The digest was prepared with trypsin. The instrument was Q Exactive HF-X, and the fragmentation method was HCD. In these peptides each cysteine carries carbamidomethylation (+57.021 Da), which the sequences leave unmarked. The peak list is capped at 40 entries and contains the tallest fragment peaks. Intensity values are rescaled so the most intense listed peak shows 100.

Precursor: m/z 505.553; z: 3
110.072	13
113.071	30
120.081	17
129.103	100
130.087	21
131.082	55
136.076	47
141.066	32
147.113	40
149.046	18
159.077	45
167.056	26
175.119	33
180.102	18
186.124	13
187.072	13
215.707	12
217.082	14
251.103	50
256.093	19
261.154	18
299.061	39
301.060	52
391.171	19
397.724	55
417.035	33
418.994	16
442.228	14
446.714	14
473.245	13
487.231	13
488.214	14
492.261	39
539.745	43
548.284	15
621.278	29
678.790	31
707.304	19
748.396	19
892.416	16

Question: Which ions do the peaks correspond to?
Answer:
147.113: y1 +K
261.154: y2 +N
131.082: y2²⁺
707.304: y6
892.416: y8 +GK
446.714: y8²⁺
539.745: y10²⁺ +GE
621.278: y11²⁺ +Y
678.790: y12²⁺ +D
159.077: b2 +GT
129.103: y1-H2O
130.087: y1-NH3
141.066: b2-H2O
256.093: b3-H2O
136.076: immonium Y

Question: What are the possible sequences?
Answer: GTDYGEGKDAEMNK
Probability correct: 0.99

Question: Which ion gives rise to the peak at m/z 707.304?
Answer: Peak m/z 707.304 -> y6: the last 6 residues (DAEMNK), charge 1+.

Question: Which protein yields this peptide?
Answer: Phosphoadenylyl-sulfate reductase (Thioredoxin) (Esi_0274_0029, D7FUM6), residues 66 to 79.